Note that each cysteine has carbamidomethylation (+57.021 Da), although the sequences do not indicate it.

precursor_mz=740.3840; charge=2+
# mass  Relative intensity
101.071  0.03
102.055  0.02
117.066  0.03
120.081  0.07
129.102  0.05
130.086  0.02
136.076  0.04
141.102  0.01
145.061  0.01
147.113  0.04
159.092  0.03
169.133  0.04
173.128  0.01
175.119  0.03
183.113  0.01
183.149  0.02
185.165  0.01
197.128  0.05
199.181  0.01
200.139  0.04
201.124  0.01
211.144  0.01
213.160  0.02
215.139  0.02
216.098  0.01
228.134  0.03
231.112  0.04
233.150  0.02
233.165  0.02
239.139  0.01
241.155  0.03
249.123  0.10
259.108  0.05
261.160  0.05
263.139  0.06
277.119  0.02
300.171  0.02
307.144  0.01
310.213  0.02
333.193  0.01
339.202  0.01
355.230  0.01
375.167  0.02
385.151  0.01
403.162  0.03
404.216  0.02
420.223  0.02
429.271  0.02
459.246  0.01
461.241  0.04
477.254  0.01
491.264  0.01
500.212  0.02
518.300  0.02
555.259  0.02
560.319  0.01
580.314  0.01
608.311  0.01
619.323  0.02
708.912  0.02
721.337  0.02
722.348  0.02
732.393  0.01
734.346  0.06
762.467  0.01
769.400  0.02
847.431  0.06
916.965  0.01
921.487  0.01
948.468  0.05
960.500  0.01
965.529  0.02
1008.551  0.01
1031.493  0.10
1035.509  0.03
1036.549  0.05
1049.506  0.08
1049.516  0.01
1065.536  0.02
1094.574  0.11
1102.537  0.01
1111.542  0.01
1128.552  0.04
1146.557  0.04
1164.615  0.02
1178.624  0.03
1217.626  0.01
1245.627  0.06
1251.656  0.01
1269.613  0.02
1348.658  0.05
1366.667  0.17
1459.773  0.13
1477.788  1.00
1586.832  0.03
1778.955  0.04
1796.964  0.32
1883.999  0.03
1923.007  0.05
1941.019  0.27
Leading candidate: IPGTSDLQITFCK, probability 65%
Neutral mass: 1478.753 Da
Fragment assignments:
y12: 1366.667
imm F: 120.081
y12-H2O: 1348.658
y1-H2O: 129.102
y1: 147.113
imm Q: 101.071
y11: 1269.613
a2: 183.149
y1-NH3: 130.086
y4: 555.259
y9: 1111.542
b2: 211.144
y2: 307.144

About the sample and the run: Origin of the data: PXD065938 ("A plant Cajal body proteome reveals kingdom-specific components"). In terms of species, the sample is from Nicotiana benthamiana. Conditions of this sample: material: leaf nuclear fractions and isolated Cajal bodies; extract: fluorescence-activated sorted nuclei and particles, crosslink reversed; method: label-free, Orbitrap Exploris 480, top20 HCD; pooled peak list. Proteins were cut into peptides with trypsin. Charge deconvolution was applied to those fragments whose charge was readable.